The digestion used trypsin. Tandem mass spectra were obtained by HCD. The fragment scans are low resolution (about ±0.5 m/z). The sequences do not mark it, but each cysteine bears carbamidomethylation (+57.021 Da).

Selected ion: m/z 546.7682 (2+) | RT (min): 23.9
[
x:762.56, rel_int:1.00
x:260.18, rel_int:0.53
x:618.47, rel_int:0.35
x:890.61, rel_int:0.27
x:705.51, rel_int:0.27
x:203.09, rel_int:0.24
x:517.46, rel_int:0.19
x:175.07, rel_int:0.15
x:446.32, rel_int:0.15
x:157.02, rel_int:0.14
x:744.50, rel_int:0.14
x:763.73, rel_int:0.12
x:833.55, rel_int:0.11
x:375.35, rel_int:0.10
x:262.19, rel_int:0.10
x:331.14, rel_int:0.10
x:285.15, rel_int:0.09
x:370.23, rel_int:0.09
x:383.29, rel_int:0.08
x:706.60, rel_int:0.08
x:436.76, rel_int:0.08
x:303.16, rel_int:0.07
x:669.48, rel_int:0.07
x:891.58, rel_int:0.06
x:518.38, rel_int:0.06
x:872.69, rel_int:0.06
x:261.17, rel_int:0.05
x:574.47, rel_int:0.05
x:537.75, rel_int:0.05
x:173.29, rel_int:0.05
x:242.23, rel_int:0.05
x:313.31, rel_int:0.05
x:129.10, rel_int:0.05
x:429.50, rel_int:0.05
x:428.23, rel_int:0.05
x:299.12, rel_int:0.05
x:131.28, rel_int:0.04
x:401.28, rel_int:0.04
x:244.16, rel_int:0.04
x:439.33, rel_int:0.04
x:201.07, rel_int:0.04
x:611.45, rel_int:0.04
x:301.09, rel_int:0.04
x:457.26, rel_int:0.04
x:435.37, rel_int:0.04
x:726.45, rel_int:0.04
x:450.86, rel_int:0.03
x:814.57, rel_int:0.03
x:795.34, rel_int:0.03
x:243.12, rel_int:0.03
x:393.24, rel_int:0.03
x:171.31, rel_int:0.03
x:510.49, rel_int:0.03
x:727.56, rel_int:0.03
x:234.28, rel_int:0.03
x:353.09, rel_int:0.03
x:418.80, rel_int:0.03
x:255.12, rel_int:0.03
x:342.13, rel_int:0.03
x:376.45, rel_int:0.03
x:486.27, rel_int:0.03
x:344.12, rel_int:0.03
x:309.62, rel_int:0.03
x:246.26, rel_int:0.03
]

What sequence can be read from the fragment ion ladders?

The precursor, m/z 546.7682 with charge state 2+, has neutral mass 1091.522 Da.

With water plus a proton (19.018) as the starting point, the y ladder from the C-terminus reads:
y2 262.19: +243.17 = possibly D + K/Q, or E + N, or G + W, or R + S (order not shown)
y3 375.35: +113.16 = L/I
y4 446.32: +70.97 = A
y5 517.46: +71.14 = A
y6 618.47: +101.01 = T
y7 705.51: +87.04 = S
y8 762.56: +57.05 = G
y9 833.55: +70.99 = A
y10 890.61: +57.06 = G
Gap from the last y ion to MH+: 201.92 = possibly A + M, or D + S, or T + T (order not shown)

For the b series, read from the N-terminus and start from a proton (1.007):
b2 203.09: +202.08 = possibly A + M, or D + S, or T + T (order not shown)
b3 260.18: +57.09 = G
b4 331.14: +70.96 = A

Partial sequence: (202.08 Da)GAGSTAAL(243.17 Da). I and L are not distinguished.

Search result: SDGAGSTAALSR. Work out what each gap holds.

202.08 = SD (calculated 202.059)
243.17 = SR (calculated 243.133)
Calculated mass 1091.521 Da; observed 1091.522 Da.

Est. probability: 0.99
Ions assigned:
175.07,a2 or y1
203.09,b2
242.23,b3-H2O
260.18,b3
262.19,y2
303.16,a4
331.14,b4
370.23,b5-H2O
375.35,y3
376.45,y3 iso1
446.32,y4
457.26,b6-H2O
517.46,y5
518.38,y5 iso1
618.47,y6
705.51,y7
706.60,y7 iso1
744.50,y8-H2O
762.56,y8
763.73,y8 iso1
833.55,y9
890.61,y10
891.58,y10 iso1